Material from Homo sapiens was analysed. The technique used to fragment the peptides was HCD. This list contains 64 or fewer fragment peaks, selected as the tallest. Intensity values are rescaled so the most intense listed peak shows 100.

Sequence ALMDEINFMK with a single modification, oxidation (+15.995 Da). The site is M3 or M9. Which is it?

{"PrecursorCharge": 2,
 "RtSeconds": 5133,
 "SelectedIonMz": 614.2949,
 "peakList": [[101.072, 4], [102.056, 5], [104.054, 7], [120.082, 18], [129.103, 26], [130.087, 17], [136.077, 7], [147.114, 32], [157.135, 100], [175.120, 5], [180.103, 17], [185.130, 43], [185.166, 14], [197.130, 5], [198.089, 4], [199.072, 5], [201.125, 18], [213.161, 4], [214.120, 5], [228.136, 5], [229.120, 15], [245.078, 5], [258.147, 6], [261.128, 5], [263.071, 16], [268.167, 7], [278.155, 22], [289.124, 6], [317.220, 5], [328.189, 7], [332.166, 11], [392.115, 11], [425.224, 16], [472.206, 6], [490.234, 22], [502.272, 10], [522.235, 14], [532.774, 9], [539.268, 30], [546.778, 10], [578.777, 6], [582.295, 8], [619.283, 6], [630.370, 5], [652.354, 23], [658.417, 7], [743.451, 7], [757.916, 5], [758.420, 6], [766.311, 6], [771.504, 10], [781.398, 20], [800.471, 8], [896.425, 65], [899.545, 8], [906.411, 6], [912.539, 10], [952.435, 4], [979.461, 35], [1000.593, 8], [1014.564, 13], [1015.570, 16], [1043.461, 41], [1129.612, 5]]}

Checked against y4 at 539.268, y5 at 652.354 and y7 at 896.425: M3 fits, no fit for M9. ALM(+15.99)DEINFMK, modified at M3.

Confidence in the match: confident, 99%
Peak labels:
157.135: a2
896.425: y7
185.130: b2
1043.461: y8
979.461: y8-64
147.114: y1
539.268: y4
129.103: y1-18
652.354: y5
490.234: y8-64^2
278.155: y2
781.398: y6
120.082: imm. F
130.087: y1-17
263.071: internal M(+15.99)D
425.224: y3
522.235: y8^2
332.166: b3
392.115: internal M(+15.99)DE
546.778: y9-64^2
582.295: precursor-64^2
104.054: imm. M
268.167: b3-64
472.206: internal DEIN
578.777: y9^2
102.056: imm. E
245.078: internal DE
261.128: y2-17
228.136: internal IN